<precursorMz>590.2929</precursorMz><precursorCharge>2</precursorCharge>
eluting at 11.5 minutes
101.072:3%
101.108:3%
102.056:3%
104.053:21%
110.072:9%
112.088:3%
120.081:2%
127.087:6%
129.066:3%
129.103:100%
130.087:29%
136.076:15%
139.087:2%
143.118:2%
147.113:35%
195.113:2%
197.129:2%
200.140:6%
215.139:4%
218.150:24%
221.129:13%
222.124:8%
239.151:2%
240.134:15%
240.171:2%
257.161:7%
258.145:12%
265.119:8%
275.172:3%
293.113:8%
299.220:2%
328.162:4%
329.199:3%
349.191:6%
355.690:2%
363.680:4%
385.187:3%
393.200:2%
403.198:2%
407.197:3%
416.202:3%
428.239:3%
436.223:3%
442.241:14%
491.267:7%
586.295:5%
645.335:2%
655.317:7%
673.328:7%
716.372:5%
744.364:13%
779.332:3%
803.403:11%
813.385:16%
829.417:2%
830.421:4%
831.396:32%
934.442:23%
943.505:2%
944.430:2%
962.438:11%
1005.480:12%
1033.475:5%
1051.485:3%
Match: [Carbamidomethyl]-RLDSGSASMAK 65%; alternatively RLD[Carbamidomethyl]SGSASMAK 5%; alternatively anything else 30%
Identified fragments, taking the likeliest candidate:
129.10: y1-H2O
147.11: y1
831.40: b8
130.09: y1-NH3
218.15: y2
934.44: a9
104.05: imm. M
813.39: b8-H2O
442.24: b3
744.36: b7
1005.48: a10
962.44: b9
803.40: a8
673.33: b6
655.32: b6-H2O
349.19: y3
200.14: y2-H2O
1033.48: b10
586.30: b5
716.37: a7
363.68: b7-H2O++
328.16: b6-H2O++
101.11: imm. K
407.20: b8-H2O++
416.20: b8++
112.09: imm. R-NH3
436.22: y4
944.43: b9-H2O
299.22: a2
645.34: a6

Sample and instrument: Sample: Mus musculus. Experimental condition: fraction: SAX fraction pH 11. Protease for the digest: trypsin. The experiment used HCD for fragmentation.